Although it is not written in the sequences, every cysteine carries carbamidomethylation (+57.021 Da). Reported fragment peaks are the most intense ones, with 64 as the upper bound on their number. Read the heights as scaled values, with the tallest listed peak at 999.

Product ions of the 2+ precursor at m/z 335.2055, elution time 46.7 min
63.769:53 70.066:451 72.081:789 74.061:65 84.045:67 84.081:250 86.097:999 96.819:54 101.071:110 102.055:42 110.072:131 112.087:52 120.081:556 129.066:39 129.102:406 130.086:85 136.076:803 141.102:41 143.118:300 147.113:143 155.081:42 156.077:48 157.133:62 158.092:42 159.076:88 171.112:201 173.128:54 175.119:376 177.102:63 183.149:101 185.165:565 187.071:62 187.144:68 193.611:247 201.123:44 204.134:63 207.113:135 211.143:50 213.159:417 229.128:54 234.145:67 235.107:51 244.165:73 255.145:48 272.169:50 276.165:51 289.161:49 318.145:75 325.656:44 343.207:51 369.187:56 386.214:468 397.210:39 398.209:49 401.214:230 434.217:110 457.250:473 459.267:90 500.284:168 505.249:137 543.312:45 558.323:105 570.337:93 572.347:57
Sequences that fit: {"VLAPGGR": 0.95}
Modified residues: none
Chemical formula: C29H52N10O8
Calculated monoisotopic mass: 668.3970 Da
Precursor error: -0.8 ppm
Intensity explained: 47%
Bonds covered: 5 of 6
Neutral mass: 668.396 Da
Residues the ladder does not order: none
Peak labels: {"Imm-P": 70.066, "Imm-V": 72.081, "Imm-L/I": 86.097, "Imm-R-NH3": 112.087, "int. PG": 155.081, "y1-NH3+": 158.092, "y1+": 175.119, "a2+": 185.165, "y4++": 193.611, "b2+": 213.159, "y5++": 229.128, "y3+": 289.161, "y4-NH3+": 369.187, "y4+": 386.214, "y5+": 457.250, "y6+": 570.337}

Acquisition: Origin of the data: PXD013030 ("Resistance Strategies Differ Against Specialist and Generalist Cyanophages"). Sample conditions: organism: Synechococcus; treatment: cyanophage infection. Peptides were generated by digestion with trypsin. Setup: Q Exactive, HCD.